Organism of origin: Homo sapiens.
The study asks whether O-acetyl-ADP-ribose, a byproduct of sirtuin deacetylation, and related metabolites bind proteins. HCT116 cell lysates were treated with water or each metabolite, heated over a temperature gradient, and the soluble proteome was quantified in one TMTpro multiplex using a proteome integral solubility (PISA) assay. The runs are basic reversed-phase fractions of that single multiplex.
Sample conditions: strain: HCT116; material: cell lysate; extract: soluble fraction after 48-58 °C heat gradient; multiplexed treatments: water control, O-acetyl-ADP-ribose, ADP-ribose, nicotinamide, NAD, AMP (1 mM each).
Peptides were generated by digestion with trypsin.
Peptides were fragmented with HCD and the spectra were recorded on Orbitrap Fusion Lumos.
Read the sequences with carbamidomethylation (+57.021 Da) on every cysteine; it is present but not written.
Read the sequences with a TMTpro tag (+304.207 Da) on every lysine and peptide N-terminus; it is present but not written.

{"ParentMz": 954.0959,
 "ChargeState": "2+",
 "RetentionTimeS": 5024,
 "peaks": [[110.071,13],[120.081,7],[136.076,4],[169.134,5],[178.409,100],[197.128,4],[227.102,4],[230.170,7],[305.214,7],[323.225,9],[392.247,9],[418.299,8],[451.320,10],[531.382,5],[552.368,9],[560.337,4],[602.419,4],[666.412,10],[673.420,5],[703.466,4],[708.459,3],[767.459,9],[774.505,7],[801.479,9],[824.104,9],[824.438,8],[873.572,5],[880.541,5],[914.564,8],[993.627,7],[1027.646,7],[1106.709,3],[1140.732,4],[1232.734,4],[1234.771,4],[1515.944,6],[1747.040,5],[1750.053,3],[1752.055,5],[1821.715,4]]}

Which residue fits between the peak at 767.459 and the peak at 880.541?
The match is leucine or isoleucine (L/I): gap 113.082, residue mass 113.084.

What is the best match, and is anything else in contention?
SPALQILLTNTK
Certainty: 0.99

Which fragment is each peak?
whole tag: 305.214
b1: 392.247
y1: 451.320
y2: 552.368
b3: 560.337
y3: 666.412
b4: 673.420
y4: 767.459
b5: 801.479
y5: 880.541
b6: 914.564
y6: 993.627
b7: 1027.646
y7: 1106.709
b8: 1140.732
y8: 1234.771
y11: 1515.944

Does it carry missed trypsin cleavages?
No.